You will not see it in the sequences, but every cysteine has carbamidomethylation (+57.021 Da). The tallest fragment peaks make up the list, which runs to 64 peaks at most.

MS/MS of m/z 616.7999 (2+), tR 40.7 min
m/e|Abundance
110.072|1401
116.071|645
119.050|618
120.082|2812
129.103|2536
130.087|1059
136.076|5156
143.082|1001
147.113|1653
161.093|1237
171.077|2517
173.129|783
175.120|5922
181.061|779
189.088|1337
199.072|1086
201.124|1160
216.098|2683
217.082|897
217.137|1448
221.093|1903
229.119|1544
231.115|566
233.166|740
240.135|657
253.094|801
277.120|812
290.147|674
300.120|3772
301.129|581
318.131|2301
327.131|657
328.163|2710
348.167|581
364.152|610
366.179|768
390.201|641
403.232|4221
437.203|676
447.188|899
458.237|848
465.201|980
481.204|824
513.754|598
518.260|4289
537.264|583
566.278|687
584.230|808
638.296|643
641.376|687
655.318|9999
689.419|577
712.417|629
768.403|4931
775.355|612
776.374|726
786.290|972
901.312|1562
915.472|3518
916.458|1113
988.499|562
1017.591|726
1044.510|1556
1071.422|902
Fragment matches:
m/z 110.072: imm(H)
m/z 120.082: imm(F)
m/z 161.093: a2
m/z 171.077: b2-H2O
m/z 175.120: y1
m/z 189.088: b2
m/z 199.072: internal SE-H2O
m/z 201.124: internal DI-CO
m/z 217.082: internal SE
m/z 229.119: internal DI
m/z 253.094: internal HD
m/z 277.120: internal EF
m/z 290.147: y2
m/z 300.120: b3-H2O
m/z 318.131: b3
m/z 328.163: y5 2+
m/z 364.152: internal SEF
m/z 366.179: internal IHD
m/z 390.201: internal EFI
m/z 403.232: y3
m/z 437.203: a4
m/z 447.188: b4-H2O
m/z 458.237: y7 2+
m/z 465.201: b4
m/z 481.204: internal HDID
m/z 513.754: y8-H2O 2+
m/z 518.260: y4
m/z 566.278: y9 2+
m/z 638.296: y5-NH3
m/z 655.318: y5
m/z 768.403: y6
m/z 915.472: y7
m/z 1044.510: y8
Best hit: TSEFIHDIDR, 99%
Calculated mass: 1231.5833 Da
Precursor mass error: +1.6 ppm
Explained intensity: 66%
Bonds covered: 9 of 9
Source protein: Pigment epithelium-derived factor (SERPINF1, P36955)
Position in protein: 294-303
Stretches of unproven order: none

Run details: The origin of the sample is Homo sapiens. Fragment ions were generated by HCD.